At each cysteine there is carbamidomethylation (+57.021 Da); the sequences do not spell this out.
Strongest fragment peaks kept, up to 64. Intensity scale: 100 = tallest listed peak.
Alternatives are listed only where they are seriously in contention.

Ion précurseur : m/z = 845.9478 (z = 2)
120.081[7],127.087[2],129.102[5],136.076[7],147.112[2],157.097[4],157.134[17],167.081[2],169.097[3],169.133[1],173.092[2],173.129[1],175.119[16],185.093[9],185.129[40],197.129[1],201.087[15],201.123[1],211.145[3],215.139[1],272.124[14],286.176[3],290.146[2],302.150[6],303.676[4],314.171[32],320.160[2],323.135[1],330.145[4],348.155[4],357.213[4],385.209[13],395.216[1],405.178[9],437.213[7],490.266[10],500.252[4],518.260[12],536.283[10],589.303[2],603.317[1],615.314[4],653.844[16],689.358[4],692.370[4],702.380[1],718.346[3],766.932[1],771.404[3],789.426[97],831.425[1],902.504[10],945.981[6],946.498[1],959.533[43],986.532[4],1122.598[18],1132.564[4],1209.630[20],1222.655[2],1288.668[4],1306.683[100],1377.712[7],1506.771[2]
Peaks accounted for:
y1: 175.12
y2: 290.15
y3: 437.21
y4: 536.28
y6: 692.37
y7: 789.43
y8: 902.50
y9: 959.53
y10: 1122.60
y11: 1209.63
y12: 1306.68
y12(2+): 653.84
y13: 1377.71
y13(2+): 689.36
y14: 1506.77
b2: 185.13
b3: 314.17
b4: 385.21
y12-H2O: 1288.67
a2: 157.13
a3: 286.18
a4: 357.21
int(GV-CO): 129.10
int(GV): 157.10
int(PS-H2O): 167.08
int(AP): 169.10
int(AE-CO): 173.09
int(PS): 185.09
int(AE): 201.09
int(LP): 211.15
int(AEA): 272.12
int(PSY-H2O): 330.15
int(PSY): 348.16
int(PSYG): 405.18
int(PSYGL): 518.26
int(PSYGLP): 615.31
F immonium: 120.08
Y immonium: 136.08
Proposed sequence: LAEAPSYGLPGVVFDR
Estimated probability: 99%
Alternative assignments: none in contention
Chemical formula: C78H119N19O23; Monoisotopic mass: 1689.8726 Da; Precursor mass error: +5.0 ppm; Share of listed intensity explained: 89%; Cleavages seen: 13 of 15; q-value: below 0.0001

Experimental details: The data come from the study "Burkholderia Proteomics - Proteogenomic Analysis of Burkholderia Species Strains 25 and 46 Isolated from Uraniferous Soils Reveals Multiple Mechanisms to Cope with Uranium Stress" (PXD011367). The sample derives from Burkholderia sp. H5.7(2011). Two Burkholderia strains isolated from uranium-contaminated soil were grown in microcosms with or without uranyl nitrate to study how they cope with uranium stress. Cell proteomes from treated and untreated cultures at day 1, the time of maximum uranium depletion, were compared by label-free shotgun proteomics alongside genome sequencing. The peptides come from proteins digested with trypsin. The measurements were made on Q Exactive.